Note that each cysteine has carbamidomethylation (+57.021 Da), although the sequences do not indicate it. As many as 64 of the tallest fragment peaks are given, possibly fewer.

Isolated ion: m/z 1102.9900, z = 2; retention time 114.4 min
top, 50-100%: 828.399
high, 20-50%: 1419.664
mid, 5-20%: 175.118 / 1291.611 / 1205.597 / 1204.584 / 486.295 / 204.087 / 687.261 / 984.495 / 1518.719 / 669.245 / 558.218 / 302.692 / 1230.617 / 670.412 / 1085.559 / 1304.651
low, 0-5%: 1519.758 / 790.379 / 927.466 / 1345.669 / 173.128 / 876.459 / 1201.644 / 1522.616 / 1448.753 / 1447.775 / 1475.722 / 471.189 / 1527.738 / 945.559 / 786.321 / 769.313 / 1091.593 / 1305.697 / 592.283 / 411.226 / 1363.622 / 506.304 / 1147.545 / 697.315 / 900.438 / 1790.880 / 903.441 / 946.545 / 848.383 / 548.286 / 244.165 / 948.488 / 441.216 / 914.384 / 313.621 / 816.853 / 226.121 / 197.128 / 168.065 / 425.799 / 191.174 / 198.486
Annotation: y7 = 828.40; y14 = 1419.66; y1 = 175.12; y12 = 1291.61; y11 13C = 1205.60; y11 = 1204.58; b6 = 687.26; y9 = 984.50; y15 = 1518.72; b6-H2O = 669.25; b5 = 558.22; y8 = 927.47; b4 = 471.19; b7 = 786.32; b7-NH3 = 769.31; y10 = 1147.55; b9 = 914.38; internal VP = 197.13
Match: (+42.01)-AENNSEVGASGYGVPGPTWDR (0.99)
Modifications: acetylation on the N-terminus
Elemental formula: C94H137N27O35
Calculated monoisotopic mass: 2203.9770 Da
Precursor mass error: -5.3 ppm
Explained intensity: 62%
Backbone bonds with an ion: 11 of 20
Neutral mass: 2203.965 Da
Order taken from the database: A1-N4, G8-A9, P15-D20

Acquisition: The origin of the sample is Homo sapiens. The sample: strain: OVISE; material: cultured cells; genotype: ARID1A mutant with tet-inducible wild-type ARID1A; treatment: vehicle (DMSO); time: 96 h; medium: RPMI 1640 with 10% fetal calf serum. Digest: trypsin. Fragmentation was carried out by HCD.